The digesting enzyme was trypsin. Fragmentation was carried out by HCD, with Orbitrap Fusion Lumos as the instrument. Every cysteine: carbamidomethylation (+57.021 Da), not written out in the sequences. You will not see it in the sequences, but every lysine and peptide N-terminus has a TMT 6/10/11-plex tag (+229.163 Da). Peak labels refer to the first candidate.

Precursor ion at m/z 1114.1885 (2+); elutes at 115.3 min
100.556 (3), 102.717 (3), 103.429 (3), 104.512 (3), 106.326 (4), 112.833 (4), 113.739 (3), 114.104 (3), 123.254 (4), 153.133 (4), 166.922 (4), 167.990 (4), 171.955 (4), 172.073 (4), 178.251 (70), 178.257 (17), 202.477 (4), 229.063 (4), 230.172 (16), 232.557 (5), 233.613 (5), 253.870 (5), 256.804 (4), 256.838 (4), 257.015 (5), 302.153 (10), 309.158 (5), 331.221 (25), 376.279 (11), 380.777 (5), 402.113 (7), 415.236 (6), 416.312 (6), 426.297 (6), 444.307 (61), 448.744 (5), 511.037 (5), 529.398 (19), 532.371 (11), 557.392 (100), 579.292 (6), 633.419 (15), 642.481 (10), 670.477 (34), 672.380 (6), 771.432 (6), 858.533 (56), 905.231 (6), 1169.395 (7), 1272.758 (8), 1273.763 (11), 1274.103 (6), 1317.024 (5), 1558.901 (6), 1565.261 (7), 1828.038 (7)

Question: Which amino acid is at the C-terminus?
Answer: Lysine, written K.

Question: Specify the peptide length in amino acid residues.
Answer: 17 amino acid residues.

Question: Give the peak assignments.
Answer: 376.279: y1; 532.371: y3; 633.419: y4; 858.533: y6; 1272.758: y10; 331.221: b1; 444.307: b2; 557.392: b3; 670.477: b4; 426.297: b2-H2O; 416.312: a2; 529.398: a3; 642.481: a4; 302.153: PGF internal; 415.236: PGFL internal; 230.172: cleaved tag; 1273.763: y10 13C

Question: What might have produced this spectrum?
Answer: TLLIPTSPGFLPQTGVK
ID confidence: near certain, 99%

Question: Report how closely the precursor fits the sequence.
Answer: Error in ppm: +10.4 (calculated m/z 1114.1769).